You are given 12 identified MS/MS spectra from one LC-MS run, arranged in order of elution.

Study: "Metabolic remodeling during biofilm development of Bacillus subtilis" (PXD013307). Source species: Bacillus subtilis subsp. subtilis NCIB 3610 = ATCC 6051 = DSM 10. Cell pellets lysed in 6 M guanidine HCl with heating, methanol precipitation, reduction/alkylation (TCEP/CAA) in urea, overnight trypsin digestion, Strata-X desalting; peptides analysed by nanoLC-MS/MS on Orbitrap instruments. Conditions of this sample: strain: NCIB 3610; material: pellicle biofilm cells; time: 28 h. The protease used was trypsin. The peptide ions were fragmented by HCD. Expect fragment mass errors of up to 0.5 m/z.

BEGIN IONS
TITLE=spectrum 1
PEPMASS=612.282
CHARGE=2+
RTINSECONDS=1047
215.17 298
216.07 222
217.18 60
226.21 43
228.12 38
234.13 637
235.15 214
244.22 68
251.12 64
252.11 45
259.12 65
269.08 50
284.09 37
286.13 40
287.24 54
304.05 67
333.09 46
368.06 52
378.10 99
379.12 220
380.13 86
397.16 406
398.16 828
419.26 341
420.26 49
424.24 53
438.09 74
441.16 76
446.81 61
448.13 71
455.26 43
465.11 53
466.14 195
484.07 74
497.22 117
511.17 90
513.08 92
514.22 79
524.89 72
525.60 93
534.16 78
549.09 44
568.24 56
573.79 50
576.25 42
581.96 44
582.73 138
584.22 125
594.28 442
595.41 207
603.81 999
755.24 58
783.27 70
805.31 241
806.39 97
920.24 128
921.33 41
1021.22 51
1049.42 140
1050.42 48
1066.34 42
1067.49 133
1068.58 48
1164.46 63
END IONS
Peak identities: 441.16 = y3; 805.31 = y6; 1067.49 = y8; 419.26 = b3; 783.27 = b6; 1049.42 = b8; 424.24 = y3-NH3; 511.17 = y4-NH3; 920.24 = y7 or b7; 420.26 = b3 iso1; 806.39 = y6 iso1; 1068.58 = y8 iso1
Peptide call: RFDYNSHER
Estimated probability: 99%
Bond coverage: 4 of 8
Observed mass: 1222.549 Da

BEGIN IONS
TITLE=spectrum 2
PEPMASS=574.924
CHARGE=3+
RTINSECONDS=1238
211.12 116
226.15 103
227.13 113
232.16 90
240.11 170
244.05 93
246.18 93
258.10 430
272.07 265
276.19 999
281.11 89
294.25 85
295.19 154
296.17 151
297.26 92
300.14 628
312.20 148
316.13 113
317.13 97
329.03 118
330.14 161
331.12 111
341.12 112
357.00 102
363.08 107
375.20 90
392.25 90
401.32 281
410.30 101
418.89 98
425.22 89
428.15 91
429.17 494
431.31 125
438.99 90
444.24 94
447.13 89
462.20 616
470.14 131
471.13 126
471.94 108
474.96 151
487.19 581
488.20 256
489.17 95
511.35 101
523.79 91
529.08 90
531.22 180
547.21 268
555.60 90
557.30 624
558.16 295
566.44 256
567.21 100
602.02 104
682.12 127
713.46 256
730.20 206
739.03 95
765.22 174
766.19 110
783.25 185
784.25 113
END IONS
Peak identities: 487.19 = y4; 730.20 = y6; 425.22 = b4; 682.12 = b6; 783.25 = b7; 392.25 = b7^2; 488.20 = y4 iso1; 784.25 = b7 iso1
Peptide call: DGDHEQTPIQDPQDK
Estimated probability: 90%
Bond coverage: 5 of 14
Observed mass: 1721.750 Da

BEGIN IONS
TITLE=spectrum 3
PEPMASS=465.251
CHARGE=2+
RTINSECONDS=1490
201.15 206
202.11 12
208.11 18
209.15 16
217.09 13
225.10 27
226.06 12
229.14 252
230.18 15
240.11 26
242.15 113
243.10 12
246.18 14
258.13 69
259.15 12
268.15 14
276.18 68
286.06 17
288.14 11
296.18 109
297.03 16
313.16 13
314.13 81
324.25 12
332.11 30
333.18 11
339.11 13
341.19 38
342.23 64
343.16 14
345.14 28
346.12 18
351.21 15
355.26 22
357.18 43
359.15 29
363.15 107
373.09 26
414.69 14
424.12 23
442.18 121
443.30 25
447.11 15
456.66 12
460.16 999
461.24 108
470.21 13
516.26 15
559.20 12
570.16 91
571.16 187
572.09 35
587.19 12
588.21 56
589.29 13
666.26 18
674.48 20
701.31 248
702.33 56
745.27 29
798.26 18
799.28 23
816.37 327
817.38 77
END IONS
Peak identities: 276.18 = y2; 363.15 = y3; 460.16 = y4; 588.21 = y5; 701.31 = y6; 816.37 = y7; 229.14 = b2; 342.23 = b3; 258.13 = y2-H2O; 345.14 = y3-H2O; 570.16 = y5-H2O; 571.16 = y5-NH3; 799.28 = y7-NH3; 201.15 = a2; 314.13 = a3; 442.18 = y4-H2O or a4; 461.24 = y4 iso1; 572.09 = y5-NH3 iso1; 589.29 = y5 iso1; 702.33 = y6 iso1; 817.38 = y7 iso1
Peptide call: LDLQPSEK
Estimated probability: 99%
Bond coverage: 6 of 7
Observed mass: 928.487 Da

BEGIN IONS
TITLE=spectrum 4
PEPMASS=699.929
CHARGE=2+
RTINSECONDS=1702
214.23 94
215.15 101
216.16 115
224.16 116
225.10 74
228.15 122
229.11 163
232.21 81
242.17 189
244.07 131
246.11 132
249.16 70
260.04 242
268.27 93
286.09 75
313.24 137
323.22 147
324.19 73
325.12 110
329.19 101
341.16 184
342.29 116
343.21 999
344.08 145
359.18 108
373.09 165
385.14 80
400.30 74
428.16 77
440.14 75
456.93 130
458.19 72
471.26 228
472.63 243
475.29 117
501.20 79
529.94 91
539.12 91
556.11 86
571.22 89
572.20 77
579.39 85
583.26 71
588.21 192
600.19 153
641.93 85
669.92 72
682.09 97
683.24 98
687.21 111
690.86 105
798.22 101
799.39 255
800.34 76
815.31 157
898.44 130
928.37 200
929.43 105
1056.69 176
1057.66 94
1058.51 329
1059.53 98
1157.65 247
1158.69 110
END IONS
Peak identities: 246.11 = y2; 343.21 = y3; 471.26 = y4; 799.39 = y7; 400.30 = y7^2; 898.44 = y8; 1058.51 = y9; 529.94 = y9^2; 1157.65 = y10; 579.39 = y10^2; 242.17 = b2; 341.16 = b3; 501.20 = b4; 600.19 = b5; 815.31 = b7; 928.37 = b8; 1056.69 = b9; 228.15 = y2-H2O; 229.11 = y2-NH3; 325.12 = y3-H2O; 224.16 = b2-H2O; 323.22 = b3-H2O; 583.26 = b5-NH3; 683.24 = b6-H2O; 313.24 = a3; 690.86 = precursor-H2O^2; 800.34 = y7 iso1; 929.43 = b8 iso1; 1057.66 = b9 iso1; 1059.53 = y9 iso1; 1158.69 = y10 iso1
Peptide call: KLVC[+57.0215]VTNLKPVK
Estimated probability: 99%
Bond coverage: 8 of 11
Observed mass: 1397.843 Da

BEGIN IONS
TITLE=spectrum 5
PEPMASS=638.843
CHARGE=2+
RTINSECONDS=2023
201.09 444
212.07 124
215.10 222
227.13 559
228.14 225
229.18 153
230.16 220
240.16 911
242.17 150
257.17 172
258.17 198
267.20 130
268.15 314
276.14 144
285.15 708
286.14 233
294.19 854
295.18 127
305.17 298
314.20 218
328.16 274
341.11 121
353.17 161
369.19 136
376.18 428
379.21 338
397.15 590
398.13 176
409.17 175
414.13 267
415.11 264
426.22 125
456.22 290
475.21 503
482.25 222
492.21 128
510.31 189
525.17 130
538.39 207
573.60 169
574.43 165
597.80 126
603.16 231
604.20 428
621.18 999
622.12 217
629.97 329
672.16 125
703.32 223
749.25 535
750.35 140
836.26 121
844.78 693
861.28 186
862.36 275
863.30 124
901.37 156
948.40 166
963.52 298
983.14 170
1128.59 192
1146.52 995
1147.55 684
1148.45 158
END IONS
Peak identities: 294.19 = y2; 409.17 = y3; 621.18 = y5; 749.25 = y6; 862.36 = y7; 963.52 = y8; 482.25 = y8^2; 1147.55 = y10; 201.09 = b2; 314.20 = b3; 415.11 = b4; 276.14 = y2-H2O; 603.16 = y5-H2O; 604.20 = y5-NH3; 397.15 = b4-H2O; 629.97 = precursor-H2O^2; 398.13 = b4-H2O iso1; 622.12 = y5 iso1; 750.35 = y6 iso1; 863.30 = y7 iso1; 1148.45 = y10 iso1
Peptide call: EALTIKPDDFK
Estimated probability: 99%
Bond coverage: 8 of 10
Observed mass: 1275.671 Da

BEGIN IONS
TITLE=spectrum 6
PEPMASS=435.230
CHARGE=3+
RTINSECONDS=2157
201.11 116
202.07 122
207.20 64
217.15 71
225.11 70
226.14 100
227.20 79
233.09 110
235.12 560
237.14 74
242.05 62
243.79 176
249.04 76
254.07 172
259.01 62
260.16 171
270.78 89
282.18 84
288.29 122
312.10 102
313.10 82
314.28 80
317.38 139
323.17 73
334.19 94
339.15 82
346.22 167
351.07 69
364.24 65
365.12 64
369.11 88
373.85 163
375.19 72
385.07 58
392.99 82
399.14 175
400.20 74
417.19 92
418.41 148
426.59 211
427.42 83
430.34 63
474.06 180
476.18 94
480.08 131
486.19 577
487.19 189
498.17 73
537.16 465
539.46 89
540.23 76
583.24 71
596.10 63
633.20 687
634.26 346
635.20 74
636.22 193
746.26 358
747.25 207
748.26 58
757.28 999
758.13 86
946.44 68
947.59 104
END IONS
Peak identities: 312.10 = y2; 399.14 = y3; 486.19 = y4; 633.20 = y5; 746.26 = y6; 373.85 = y6^2; 430.34 = y7^2; 946.44 = y8; 202.07 = b2; 259.01 = b3; 242.05 = b3-NH3; 270.78 = b6-H2O^2; 417.19 = a5; 487.19 = y4 iso1; 634.26 = y5 iso1; 747.25 = y6 iso1
Peptide call: NSGVSILFSSHR
Estimated probability: 99%
Bond coverage: 9 of 11
Observed mass: 1302.668 Da

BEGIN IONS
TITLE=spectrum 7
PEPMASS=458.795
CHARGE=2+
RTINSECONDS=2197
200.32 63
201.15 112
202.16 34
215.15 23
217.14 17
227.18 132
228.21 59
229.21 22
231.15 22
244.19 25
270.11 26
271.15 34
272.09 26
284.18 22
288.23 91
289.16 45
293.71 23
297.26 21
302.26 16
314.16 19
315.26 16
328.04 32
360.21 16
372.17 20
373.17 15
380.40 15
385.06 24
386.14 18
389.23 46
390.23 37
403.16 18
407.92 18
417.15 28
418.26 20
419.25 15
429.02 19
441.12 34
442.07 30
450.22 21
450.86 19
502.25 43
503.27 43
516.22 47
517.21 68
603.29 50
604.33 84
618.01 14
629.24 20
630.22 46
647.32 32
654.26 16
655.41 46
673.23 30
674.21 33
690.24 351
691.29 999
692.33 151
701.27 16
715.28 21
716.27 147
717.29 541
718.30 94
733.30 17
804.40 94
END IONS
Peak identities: 288.23 = y2; 389.23 = y3; 502.25 = y4; 603.29 = y5; 690.24 = y6; 227.18 = b2; 270.11 = y2-H2O; 271.15 = y2-NH3
Peptide call: LISTITIR
Estimated probability: 98%
Bond coverage: 5 of 7
Observed mass: 915.575 Da

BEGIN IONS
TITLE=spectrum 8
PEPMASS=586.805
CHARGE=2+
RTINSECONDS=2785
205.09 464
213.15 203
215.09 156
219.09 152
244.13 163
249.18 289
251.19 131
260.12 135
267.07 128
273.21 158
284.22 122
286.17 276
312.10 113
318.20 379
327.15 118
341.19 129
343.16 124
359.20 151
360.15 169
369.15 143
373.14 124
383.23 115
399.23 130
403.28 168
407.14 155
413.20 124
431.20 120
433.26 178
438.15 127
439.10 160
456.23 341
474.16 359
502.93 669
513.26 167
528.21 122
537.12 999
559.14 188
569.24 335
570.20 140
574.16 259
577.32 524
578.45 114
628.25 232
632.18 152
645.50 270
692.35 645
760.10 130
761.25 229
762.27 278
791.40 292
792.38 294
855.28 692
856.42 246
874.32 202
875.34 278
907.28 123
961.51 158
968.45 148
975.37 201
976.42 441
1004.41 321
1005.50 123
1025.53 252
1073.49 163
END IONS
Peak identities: 260.12 = y2; 407.14 = y3; 577.32 = y5; 692.35 = y6; 855.28 = y7; 968.45 = y8; 1025.53 = y9; 513.26 = y9^2; 205.09 = b2; 318.20 = b3; 578.45 = y5 iso1; 856.42 = y7 iso1
Peptide call: FGLYDGIM[+15.9949]IK
Estimated probability: 99%
Bond coverage: 7 of 9
Observed mass: 1171.595 Da

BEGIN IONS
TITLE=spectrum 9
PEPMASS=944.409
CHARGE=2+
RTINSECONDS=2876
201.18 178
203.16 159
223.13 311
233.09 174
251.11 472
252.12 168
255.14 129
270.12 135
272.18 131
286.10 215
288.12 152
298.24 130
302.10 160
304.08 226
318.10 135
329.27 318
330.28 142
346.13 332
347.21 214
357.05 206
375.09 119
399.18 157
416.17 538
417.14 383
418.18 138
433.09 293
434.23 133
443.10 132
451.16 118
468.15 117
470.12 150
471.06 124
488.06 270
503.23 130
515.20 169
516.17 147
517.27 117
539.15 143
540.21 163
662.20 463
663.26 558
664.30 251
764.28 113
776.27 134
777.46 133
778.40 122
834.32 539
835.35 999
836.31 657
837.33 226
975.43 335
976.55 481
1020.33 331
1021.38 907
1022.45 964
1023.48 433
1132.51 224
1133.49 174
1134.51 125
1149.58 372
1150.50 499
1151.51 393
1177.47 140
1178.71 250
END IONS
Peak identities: 975.43 = y8; 1177.47 = y10; 663.26 = y11^2; 203.16 = b2; 318.10 = b3; 433.09 = b4
Peptide call: SDDDMFSDPDLQLAYR
Estimated probability: 90%
Bond coverage: 6 of 15
Observed mass: 1886.803 Da

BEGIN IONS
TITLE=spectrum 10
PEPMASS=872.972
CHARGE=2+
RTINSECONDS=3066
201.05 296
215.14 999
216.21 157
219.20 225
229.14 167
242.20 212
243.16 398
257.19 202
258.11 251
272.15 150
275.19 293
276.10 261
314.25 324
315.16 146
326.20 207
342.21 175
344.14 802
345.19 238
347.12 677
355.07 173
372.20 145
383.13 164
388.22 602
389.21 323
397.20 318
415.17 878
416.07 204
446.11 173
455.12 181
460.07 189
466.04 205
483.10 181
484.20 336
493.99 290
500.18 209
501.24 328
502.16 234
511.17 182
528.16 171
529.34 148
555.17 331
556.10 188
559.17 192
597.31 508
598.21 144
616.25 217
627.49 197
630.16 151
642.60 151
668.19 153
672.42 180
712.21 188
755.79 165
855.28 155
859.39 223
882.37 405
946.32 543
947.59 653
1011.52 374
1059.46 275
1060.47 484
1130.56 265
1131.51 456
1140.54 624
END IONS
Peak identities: 275.19 = y2; 388.22 = y3; 501.24 = y4; 616.25 = y5; 859.39 = y7; 946.32 = y8; 1059.46 = y9; 1130.56 = y10; 215.14 = b2; 344.14 = b3; 415.17 = b4; 528.16 = b5; 257.19 = y2-H2O; 258.11 = y2-NH3; 326.20 = b3-H2O; 397.20 = b4-H2O; 597.31 = b6-H2O; 500.18 = a5; 416.07 = b4 iso1; 598.21 = b6-H2O iso1
Peptide call: TLEALSALSNEDILQK
Estimated probability: 99%
Bond coverage: 12 of 15
Observed mass: 1743.929 Da

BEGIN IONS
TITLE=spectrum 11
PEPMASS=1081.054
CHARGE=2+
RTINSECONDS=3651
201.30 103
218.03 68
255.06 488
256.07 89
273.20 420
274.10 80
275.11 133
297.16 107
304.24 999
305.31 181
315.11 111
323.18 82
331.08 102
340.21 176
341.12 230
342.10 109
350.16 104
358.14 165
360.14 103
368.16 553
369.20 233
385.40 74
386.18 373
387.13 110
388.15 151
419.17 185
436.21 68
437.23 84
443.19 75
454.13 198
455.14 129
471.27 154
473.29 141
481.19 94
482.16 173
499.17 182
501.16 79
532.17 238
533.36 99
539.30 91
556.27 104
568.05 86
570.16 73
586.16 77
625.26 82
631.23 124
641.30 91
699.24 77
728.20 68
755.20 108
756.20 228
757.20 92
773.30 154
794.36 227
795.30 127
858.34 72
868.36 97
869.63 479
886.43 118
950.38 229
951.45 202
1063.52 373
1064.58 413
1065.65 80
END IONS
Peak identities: 304.24 = y2; 419.17 = y3; 532.17 = y4; 631.23 = y5; 794.36 = y6; 950.38 = y8; 1063.52 = y9; 273.20 = b3; 386.18 = b4; 499.17 = b5; 556.27 = b6; 773.30 = b8; 886.43 = b9; 255.06 = b3-H2O; 368.16 = b4-H2O; 481.19 = b5-H2O; 482.16 = b5-NH3; 539.30 = b6-NH3; 699.24 = b7-NH3; 756.20 = b8-NH3; 868.36 = b9-H2O; 358.14 = a4; 471.27 = a5; 858.34 = a9; 387.13 = b4 iso1; 533.36 = y4 iso1; 757.20 = b8-NH3 iso1; 795.30 = y6 iso1
Peptide call: ANSLIGC[+57.0215]GIPDLGVYVLDER
Estimated probability: 99%
Bond coverage: 13 of 19
Observed mass: 2160.093 Da

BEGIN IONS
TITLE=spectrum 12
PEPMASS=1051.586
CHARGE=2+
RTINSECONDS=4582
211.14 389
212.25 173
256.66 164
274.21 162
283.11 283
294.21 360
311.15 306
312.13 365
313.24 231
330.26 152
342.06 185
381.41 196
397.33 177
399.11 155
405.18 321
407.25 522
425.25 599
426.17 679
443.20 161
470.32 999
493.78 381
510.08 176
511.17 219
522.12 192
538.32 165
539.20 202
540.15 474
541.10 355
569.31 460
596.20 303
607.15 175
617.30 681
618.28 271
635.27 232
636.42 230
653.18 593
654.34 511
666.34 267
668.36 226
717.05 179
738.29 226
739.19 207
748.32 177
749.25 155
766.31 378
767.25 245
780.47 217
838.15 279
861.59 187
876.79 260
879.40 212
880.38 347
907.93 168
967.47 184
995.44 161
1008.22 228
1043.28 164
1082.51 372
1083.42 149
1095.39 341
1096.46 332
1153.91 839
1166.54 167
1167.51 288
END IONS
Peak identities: 274.21 = y2; 405.18 = y3; 617.30 = y5; 1008.22 = y8; 1095.39 = y9; 1166.54 = y10; 211.14 = b2; 425.25 = b4; 538.32 = b5; 653.18 = b6; 766.31 = b7; 407.25 = b4-H2O; 635.27 = b6-H2O; 748.32 = b7-H2O; 397.33 = a4; 738.29 = a7; 879.40 = y7 or b8; 618.28 = y5 iso1; 767.25 = b7 iso1
Peptide call: LPLTLDLLGASEFDLVMVR
Estimated probability: 95%
Bond coverage: 11 of 18
Observed mass: 2101.157 Da